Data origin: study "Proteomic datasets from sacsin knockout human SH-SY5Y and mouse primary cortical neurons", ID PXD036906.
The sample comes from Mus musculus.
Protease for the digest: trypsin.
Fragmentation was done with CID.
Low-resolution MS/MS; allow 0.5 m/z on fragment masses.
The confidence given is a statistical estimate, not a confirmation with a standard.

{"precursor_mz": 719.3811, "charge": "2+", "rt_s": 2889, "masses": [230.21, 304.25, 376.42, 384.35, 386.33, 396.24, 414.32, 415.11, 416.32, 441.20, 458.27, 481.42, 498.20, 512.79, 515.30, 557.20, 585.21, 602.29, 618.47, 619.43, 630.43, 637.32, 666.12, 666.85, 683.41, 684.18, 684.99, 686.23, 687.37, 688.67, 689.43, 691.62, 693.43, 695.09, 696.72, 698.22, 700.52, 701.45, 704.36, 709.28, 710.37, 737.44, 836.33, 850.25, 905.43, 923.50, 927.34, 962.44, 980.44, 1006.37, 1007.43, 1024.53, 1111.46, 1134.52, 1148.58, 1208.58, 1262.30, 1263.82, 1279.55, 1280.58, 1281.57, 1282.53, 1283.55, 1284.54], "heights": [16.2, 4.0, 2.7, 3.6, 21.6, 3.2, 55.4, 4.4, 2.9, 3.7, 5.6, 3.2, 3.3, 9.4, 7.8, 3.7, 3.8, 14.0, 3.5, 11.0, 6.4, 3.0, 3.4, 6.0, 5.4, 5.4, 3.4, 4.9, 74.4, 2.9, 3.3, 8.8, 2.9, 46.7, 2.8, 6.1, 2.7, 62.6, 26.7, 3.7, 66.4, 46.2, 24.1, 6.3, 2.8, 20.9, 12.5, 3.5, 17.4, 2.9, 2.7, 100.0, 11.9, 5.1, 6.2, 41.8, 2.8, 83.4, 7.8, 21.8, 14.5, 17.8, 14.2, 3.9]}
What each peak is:
- 386.33: a2
- 396.24: b2-H2O
- 414.32: b2
- 441.20: y4-NH3
- 458.27: y4
- 498.20: y5-NH3
- 512.79: y10++
- 515.30: y5
- 585.21: y6-NH3
- 602.29: y6
- 683.41: y7-H2O
- 701.45: y7
- 709.28: a5
- 710.37: p-H2O++
- 737.44: b5
- 836.33: b6
- 905.43: b7-H2O
- 923.50: b7
- 927.34: y9
- 962.44: b8-H2O
- 980.44: b8
- 1006.37: y10-H2O
- 1024.53: y10
- 1111.46: y11
- 1148.58: b10
- 1263.82: b11
Best candidate: [TMT6plex]-PSPPEVSGPADR (confidence 0.99)
Modifications: a TMT 6/10/11-plex tag on the N-terminus; Elemental formula: C59[13C]4H101N16[15N]O21; Calculated mass: 1436.7462 Da; Mass error: +1.0 ppm; Bonds covered: 9 of 11